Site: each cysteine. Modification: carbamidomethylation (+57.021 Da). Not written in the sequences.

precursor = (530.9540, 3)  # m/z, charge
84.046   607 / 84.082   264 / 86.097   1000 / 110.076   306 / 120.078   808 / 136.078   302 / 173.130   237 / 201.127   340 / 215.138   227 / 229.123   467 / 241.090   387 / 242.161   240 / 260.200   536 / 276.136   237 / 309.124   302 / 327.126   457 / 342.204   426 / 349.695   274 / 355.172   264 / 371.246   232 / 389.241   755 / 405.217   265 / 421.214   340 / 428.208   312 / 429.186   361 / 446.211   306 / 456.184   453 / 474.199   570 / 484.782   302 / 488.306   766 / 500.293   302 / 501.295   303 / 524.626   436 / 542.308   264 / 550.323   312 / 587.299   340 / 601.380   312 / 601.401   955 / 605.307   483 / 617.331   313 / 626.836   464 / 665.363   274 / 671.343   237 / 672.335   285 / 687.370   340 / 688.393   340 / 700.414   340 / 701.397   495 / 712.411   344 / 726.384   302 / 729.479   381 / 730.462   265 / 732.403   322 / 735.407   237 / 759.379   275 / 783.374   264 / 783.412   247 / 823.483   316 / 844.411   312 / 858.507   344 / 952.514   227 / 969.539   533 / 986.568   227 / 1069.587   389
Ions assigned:
84.05: immonium E-18
84.08: immonium K-17
86.10: immonium L/I
120.08: immonium F
260.20: y2
327.13: b3-18
342.20: LVE internal
389.24: y3
474.20: b4-18
484.78: y8-18(2+)
488.31: y4
550.32: y9(2+)
587.30: b5-18
601.40: y5
605.31: b5
844.41: b7-18
858.51: y7
969.54: y8-17
986.57: y8
Putative peptide: ENTFLQEQLVELK (99%)
Modifications: none
Chemical formula: C71H115N17O24
Monoisotopic mass: 1589.8301 Da
Share of listed intensity explained: 41%
Backbone bonds with an ion: 7 of 12
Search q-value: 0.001
Source protein: Golgin subfamily A member 4 (GOLGA4, Q13439)
Residues: 1149-1161
Taxon: Homo sapiens
Order taken from the database: E1-F4, E7-Q8, L12-K13

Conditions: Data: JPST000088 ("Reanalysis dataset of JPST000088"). The material is from Homo sapiens. The protein sample was treated with trypsin for digestion. These spectra were measured on TripleTOF 5600.